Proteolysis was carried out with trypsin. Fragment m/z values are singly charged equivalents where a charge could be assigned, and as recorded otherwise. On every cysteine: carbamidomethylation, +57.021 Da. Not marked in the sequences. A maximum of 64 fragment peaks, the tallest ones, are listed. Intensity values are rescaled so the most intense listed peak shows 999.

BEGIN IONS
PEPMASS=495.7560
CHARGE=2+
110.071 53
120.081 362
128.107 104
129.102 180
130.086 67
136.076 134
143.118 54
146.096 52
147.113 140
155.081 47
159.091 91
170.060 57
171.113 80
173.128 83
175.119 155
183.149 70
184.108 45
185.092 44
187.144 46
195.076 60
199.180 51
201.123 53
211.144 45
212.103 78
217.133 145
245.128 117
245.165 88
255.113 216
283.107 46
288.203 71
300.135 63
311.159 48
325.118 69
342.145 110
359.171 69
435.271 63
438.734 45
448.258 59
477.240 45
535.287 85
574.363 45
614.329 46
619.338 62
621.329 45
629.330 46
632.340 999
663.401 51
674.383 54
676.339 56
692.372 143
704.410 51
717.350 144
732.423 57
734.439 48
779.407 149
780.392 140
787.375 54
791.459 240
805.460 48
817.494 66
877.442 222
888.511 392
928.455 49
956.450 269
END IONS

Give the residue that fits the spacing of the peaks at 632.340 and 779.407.
Spacing 147.067 -> phenylalanine (F), residue mass 147.068.

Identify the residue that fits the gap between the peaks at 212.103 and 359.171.
The separation is 147.068, consistent with phenylalanine (F) at residue mass 147.068.

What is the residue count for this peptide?
It contains 9 residues.

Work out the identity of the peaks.
y1 = 147.113, y4 = 448.258, y5 = 535.287, y6 = 632.340, y7 = 779.407, y8^2 = 438.734, b2 = 212.103, b3 = 359.171, y1-18 = 129.102, y1-17 = 130.086, y6-18 = 614.329, b2-17 = 195.076, b3-17 = 342.145, a2 = 184.108, F immonium = 120.081

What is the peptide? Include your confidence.
NPFPSGPFK
Estimated probability: 99%

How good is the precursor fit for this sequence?
Expected m/z 495.7558; deviation +0.4 ppm.